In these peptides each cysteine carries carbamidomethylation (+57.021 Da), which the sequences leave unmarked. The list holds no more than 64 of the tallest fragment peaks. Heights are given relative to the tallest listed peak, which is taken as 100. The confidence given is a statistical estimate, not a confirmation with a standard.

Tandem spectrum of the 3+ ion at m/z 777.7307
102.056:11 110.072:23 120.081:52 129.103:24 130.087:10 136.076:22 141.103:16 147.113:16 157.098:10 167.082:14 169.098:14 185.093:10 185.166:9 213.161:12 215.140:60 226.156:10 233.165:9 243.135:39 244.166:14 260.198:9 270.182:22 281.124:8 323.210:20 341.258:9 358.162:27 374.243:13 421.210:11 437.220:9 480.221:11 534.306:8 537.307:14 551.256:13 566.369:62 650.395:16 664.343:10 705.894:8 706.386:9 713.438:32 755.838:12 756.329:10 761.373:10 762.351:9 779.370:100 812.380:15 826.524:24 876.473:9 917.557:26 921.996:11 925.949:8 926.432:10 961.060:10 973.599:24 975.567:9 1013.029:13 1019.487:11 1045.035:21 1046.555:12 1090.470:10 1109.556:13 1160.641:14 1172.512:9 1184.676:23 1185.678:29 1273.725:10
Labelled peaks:
147.113 → y1+
260.198 → y2+
374.243 → y3+
537.307 → y4+
650.395 → y5+
917.557 → y8+
1160.641 → y10+
1273.725 → y11+
705.894 → y12++
921.996 → y16++
1045.035 → y18++
1109.556 → y19++
243.135 → b2+
358.162 → b3+
129.103 → y1-H2O+
130.087 → y1-NH3+
1013.029 → y18-CH4SO++
215.140 → a2+
102.056 → immonium E
110.072 → immonium H
136.076 → immonium Y
Possible sequences:
1. IEDMAM(+15.99)LTHLNEPAVLYNLK - good
2. IEDM(+15.99)AMLTHLNEPAVLYNLK - speculative
Intensity explained: 35%; From protein: Myosin-3 (Myh3, P13541); Organism: Mus musculus; Observed mass: 2330.170 Da

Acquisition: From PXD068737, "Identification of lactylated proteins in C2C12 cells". The origin of the sample is Mus musculus. The sample: strain: C2C12; material: cells; treatment: lactate; dose: 50 mM; extract: anti-lactyl-lysine immunoprecipitation. Peptides were produced with trypsin as the protease. Tandem mass spectra were obtained on Orbitrap Exploris 480 by means of HCD fragmentation.